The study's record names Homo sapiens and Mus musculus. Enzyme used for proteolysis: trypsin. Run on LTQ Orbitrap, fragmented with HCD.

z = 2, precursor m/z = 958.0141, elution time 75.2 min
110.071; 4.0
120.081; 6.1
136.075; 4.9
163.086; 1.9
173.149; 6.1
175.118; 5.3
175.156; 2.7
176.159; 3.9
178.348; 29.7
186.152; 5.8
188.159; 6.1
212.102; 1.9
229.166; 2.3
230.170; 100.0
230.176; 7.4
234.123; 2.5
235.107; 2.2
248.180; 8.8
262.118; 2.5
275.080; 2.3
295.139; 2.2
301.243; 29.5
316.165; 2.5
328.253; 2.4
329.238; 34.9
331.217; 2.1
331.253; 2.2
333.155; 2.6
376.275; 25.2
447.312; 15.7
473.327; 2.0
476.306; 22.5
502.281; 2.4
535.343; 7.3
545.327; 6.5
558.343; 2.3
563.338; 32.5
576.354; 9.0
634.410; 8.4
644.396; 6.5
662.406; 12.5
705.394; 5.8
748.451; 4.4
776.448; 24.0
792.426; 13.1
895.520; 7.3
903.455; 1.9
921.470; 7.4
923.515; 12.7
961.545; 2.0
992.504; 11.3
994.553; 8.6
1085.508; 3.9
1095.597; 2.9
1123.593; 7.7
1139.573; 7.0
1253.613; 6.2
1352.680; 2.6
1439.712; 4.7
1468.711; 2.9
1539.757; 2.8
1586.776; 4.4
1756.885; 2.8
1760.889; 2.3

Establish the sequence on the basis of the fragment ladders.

Taking the precursor at m/z 958.0141 with its charge of 2+, we get a neutral mass of 1914.014 Da.

With water plus a proton (19.018) as the starting point, the y ladder from the C-terminus reads:
y1 376.275: +357.257 = K(+229.16)
y2 447.312: +71.037 = A
y3 576.354: +129.042 = E
y4 705.394: +129.040 = E
y5 792.426: +87.032 = S
y6 921.470: +129.044 = E
y7 992.504: +71.034 = A
y8 1139.573: +147.069 = F
y9 1253.613: +114.040 = N
y10 1352.680: +99.067 = V
y11 1439.712: +87.032 = S
y12 1586.776: +147.064 = F
Gap between the last y ion and the whole peptide (MH+): 328.24 = V with the terminal +229.16

The b ions, taken from the N-terminus, build up from a proton (1.007):
b1 329.238: +328.231 = V with the terminal +229.16
b2 476.306: +147.068 = F
b3 563.338: +87.032 = S
b4 662.406: +99.068 = V
b5 776.448: +114.042 = N
b6 923.515: +147.067 = F
b7 994.553: +71.038 = A
b8 1123.593: +129.040 = E
b? 1468.711: +345.118 = a gap, not read here
b? 1539.757: +71.046 = A
Spacing between the final b ion and MH+ minus water: 357.25 = K(+229.16)

The peptide assignment is (+229.16)-VFSVNFAESEEAK(+229.16), for which the calculated mass is 1914.014 Da.

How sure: high, 99%
Assignments:
imm. F	120.081
cleaved tag	230.170
internal NF-CO	234.123
internal FS	235.107
internal NF	262.118
a1	301.243
b1	329.238
internal NFA	333.155
y1	376.275
y2	447.312
b2	476.306
a3	535.343
b3-H2O	545.327
y3-H2O	558.343
b3	563.338
y3	576.354
a4	634.410
b4-H2O	644.396
b4	662.406
y4	705.394
a5	748.451
b5	776.448
y5	792.426
a6	895.520
y6-H2O	903.455
y6	921.470
b6	923.515
y7	992.504
b7	994.553
a8	1095.597
b8	1123.593
y8	1139.573
y9	1253.613
y10	1352.680
y11	1439.712
b11	1468.711
b12	1539.757
y12	1586.776